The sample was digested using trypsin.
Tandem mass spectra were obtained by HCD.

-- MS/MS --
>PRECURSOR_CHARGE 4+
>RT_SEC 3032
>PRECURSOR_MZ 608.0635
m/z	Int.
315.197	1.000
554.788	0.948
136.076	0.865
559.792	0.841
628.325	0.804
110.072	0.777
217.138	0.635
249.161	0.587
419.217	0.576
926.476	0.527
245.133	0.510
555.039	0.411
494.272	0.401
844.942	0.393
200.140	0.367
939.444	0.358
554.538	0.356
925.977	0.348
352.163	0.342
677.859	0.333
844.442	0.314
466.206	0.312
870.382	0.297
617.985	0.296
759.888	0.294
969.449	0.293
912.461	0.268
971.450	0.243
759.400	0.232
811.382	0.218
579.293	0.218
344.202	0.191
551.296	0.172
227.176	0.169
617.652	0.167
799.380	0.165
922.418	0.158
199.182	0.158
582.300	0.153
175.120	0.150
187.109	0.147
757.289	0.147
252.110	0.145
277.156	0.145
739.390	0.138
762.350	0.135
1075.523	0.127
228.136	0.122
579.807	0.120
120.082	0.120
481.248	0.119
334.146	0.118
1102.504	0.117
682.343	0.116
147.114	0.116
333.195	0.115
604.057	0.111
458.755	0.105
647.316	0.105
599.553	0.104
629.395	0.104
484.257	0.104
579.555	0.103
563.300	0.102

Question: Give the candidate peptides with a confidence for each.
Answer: DVHNIYGLYVHMATADGLRQR
P(correct): 0.99

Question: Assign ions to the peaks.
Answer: 175.120 is y1 | 629.395 is y5 | 315.197 is y5 2+ | 458.755 is y8 2+ | 494.272 is y9 2+ | 559.792 is y10 2+ | 628.325 is y11 2+ | 419.217 is y11 3+ | 677.859 is y12 2+ | 759.400 is y13 2+ | 844.442 is y15 2+ | 563.300 is y15 3+ | 925.977 is y16 2+ | 617.652 is y16 3+ | 554.538 is y19 4+ | 352.163 is b3 | 466.206 is b4 | 579.293 is b5 | 799.380 is b7 | 912.461 is b8 | 1075.523 is b9 | 187.109 is a2 | 551.296 is a5 | 200.140 is internal-NI-CO | 228.136 is internal-NI | 249.161 is internal-IY-CO | 252.110 is internal-HN | 277.156 is internal-IY | 110.072 is Imm-H | 136.076 is Imm-Y | 617.985 is y16 3+ 13C | 844.942 is y15 2+ 13C | 926.476 is y16 2+ 13C